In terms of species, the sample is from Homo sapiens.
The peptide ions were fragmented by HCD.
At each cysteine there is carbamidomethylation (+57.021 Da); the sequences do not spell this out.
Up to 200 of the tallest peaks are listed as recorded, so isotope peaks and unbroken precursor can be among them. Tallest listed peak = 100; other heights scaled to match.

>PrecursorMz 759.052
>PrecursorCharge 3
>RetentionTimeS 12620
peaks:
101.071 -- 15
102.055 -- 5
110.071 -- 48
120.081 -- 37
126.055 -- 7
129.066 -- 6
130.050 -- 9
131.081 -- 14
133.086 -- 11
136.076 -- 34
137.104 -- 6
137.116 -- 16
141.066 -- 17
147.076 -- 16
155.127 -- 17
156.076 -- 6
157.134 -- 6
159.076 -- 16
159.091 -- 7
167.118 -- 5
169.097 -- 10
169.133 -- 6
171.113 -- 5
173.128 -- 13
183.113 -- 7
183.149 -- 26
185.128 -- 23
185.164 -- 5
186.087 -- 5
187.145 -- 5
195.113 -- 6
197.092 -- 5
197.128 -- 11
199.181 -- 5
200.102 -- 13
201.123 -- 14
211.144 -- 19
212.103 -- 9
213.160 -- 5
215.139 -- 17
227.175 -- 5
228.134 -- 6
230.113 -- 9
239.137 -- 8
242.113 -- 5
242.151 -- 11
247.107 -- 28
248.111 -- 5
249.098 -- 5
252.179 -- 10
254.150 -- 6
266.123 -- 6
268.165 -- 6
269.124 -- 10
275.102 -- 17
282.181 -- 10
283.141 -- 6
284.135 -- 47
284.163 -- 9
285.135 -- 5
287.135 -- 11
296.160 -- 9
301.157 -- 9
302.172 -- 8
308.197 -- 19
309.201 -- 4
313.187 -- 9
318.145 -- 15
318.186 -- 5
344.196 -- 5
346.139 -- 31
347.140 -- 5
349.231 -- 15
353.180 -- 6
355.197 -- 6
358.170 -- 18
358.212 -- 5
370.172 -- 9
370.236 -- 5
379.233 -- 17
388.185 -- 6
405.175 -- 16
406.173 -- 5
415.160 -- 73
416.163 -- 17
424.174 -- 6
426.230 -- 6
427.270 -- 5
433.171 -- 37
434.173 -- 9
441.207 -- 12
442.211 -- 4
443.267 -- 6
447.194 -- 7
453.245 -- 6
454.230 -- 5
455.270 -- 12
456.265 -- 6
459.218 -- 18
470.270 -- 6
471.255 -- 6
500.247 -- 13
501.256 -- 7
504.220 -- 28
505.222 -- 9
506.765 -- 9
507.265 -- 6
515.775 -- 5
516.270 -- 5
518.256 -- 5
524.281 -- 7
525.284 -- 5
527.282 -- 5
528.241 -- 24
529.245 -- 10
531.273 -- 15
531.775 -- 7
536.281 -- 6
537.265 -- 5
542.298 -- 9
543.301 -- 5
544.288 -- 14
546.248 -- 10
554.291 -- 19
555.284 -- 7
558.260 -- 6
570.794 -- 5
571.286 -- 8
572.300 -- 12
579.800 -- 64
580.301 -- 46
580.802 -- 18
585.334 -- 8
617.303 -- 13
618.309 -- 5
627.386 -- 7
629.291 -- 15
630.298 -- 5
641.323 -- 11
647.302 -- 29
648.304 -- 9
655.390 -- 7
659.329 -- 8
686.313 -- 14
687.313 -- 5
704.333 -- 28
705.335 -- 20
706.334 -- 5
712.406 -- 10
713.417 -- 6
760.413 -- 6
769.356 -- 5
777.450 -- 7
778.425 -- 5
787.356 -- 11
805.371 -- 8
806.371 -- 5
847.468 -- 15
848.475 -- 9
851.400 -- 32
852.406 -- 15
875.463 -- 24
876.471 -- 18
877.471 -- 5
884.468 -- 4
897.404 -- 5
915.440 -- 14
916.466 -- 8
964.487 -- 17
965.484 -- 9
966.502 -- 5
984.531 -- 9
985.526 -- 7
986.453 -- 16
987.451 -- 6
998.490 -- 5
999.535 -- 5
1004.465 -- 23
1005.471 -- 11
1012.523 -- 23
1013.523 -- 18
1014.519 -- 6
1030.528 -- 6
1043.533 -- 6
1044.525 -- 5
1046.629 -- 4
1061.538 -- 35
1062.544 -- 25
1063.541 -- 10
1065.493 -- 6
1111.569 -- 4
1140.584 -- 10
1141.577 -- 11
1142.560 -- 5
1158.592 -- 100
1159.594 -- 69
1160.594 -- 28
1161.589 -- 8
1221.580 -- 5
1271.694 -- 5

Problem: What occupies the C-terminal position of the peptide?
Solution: That is glutamine (Q).

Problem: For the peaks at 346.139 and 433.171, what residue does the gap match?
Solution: Peak-to-peak difference 87.032; matches serine (S), residue mass 87.032.

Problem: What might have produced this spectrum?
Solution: [Gln->pyro-Glu]-QYASLTGTQALPPLFSLGYHQ
Estimated confidence: 99%

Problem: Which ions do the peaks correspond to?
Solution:
y10: 1158.592
b4-H2O: 415.160
y10 isotope: 1159.594
y10(2+): 579.800
imm H: 110.071
y2: 284.135
y10(2+) isotope: 580.301
imm F: 120.081
b4: 433.171
y9: 1061.538
imm Y: 136.076
y7: 851.400
b3: 346.139
b6: 647.302
y10 2nd isotope: 1160.594
y4: 504.220
a2: 247.107
LP-CO internal: 183.149
y9 isotope: 1062.544
b5-H2O: 528.241
AL internal: 185.128
b10: 1004.465
LPP internal: 308.197
LP internal: 211.144
y10(2+) 2nd isotope: 580.802
GTQA internal: 358.170
AS-H2O internal: 141.066
b4-H2O isotope: 416.163
LT internal: 215.139
b2: 275.102
y8: 964.487
ALPP internal: 379.233
b10-H2O: 986.453
AS internal: 159.076
y1: 147.076
a4: 405.175
b6-H2O: 629.291
y7 isotope: 852.406
a3: 318.145
y9(2+): 531.273
imm Q: 101.071
SL internal: 201.123
b7-H2O: 686.313
AS-CO internal: 131.081
y5: 617.303
SL-CO internal: 173.128
QA internal: 200.102
LT-H2O internal: 197.128
GTQ internal: 287.135
b10 isotope: 1005.471
b8-H2O: 787.356
GTQ-H2O internal: 269.124
ALP internal: 282.181
y10-H2O: 1140.584
b5-H2O isotope: 529.245
y9 2nd isotope: 1063.541
PPLFS internal: 542.298
TQ internal: 230.113
y8 isotope: 965.484
TQ-H2O internal: 212.103
y1-NH3: 130.050
QAL internal: 313.187
b6 isotope: 648.304
y4 isotope: 505.222
b4 isotope: 434.173
y10-NH3(2+): 571.286
y10 3rd isotope: 1161.589
b8: 805.371
SLT internal: 302.172
y3: 447.194
y9(2+) isotope: 531.775
SL-H2O internal: 183.113
y1-H2O: 129.066
y2-H2O: 266.123
PP internal: 195.113
b10-H2O isotope: 987.451
AL-CO internal: 157.134
y9-H2O: 1043.533
TGTQ internal: 388.185
y5 isotope: 618.309
b3 isotope: 347.140
PLF internal: 358.212
b6-H2O isotope: 630.298
y10-H2O(2+): 570.794
y2 isotope: 285.135
b8 isotope: 806.371
b7-H2O isotope: 687.313
LT-CO internal: 187.145
PP-CO internal: 167.118
PPLFS internal isotope: 543.301
LG internal: 171.113
a2 isotope: 248.111
LPP internal isotope: 309.201

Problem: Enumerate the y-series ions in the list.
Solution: y1, y2, y3, y4, y5, y7, y8, y9 and y10.

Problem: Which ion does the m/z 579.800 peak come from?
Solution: mz=579.800; ion=y10(2+); description=the last 10 residues (PPLFSLGYHQ), charge 2+

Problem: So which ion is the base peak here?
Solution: Peak m/z 1158.592 -> y10: the last 10 residues (PPLFSLGYHQ), charge 1+.

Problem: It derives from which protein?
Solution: Neutral alpha-glucosidase AB (GANAB, Q14697), residues 378 to 398.